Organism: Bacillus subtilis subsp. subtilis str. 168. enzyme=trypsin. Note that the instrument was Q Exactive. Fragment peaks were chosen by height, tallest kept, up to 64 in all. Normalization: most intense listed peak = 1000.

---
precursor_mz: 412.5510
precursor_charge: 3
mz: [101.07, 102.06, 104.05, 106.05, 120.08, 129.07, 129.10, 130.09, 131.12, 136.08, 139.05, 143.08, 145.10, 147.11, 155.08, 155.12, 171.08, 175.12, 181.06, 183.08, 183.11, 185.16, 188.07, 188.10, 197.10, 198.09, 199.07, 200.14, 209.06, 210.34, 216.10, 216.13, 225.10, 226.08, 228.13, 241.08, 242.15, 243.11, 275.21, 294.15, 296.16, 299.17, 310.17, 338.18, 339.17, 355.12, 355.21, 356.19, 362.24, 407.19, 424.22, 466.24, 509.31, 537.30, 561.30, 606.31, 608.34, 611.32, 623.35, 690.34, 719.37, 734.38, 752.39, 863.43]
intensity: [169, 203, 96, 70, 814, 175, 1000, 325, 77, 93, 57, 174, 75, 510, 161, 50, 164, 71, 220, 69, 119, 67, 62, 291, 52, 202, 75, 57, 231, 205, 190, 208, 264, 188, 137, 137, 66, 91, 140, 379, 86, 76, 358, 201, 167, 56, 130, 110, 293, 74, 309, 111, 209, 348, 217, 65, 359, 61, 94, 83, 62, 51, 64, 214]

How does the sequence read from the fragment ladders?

Neutral precursor mass: 1234.631 Da, from m/z 412.5510 at charge 3+.

Beginning at water plus a proton (19.018), read the y ions from the C-terminus:
y1 147.11: +128.09 = K
y2 275.21: +128.10 = K
y3 362.24: +87.03 = S
y4 509.31: +147.07 = F
y5 623.35: +114.04 = N
y6 752.39: +129.04 = E
From the end of the y ladder to the whole peptide (MH+): 483.25 = an unresolved gap

Beginning at a proton (1.007), read the b ions from the N-terminus:
b2 243.11: +242.10 = a gap (could be N + Q, in either order)
b3 356.19: +113.08 = L/I

Across the two ladders, b 356.19 to the complement of y 752.39: 128.07 = Q

Partial sequence: [242.10]LQENFSKK. L stands for leucine or isoleucine, which have the same mass.

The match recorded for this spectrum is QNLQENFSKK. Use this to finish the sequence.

242.10 = QN (calculated 242.102)
Its calculated mass is 1234.631 Da, and the precursor gives 1234.631.

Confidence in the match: confident, 99%
Ion assignments: 101.07 a1, 102.06 Imm-E, 120.08 Imm-F, 129.10 y1-18, 130.09 y1-17, 147.11 y1, 225.10 b2-18, 226.08 b2-17, 243.11 b2, 275.21 y2, 338.18 b3-18, 339.17 b3-17, 356.19 b3, 362.24 y3, 466.24 b4-18, 509.31 y4, 623.35 y5, 734.38 y6-18, 752.39 y6, 863.43 y7-17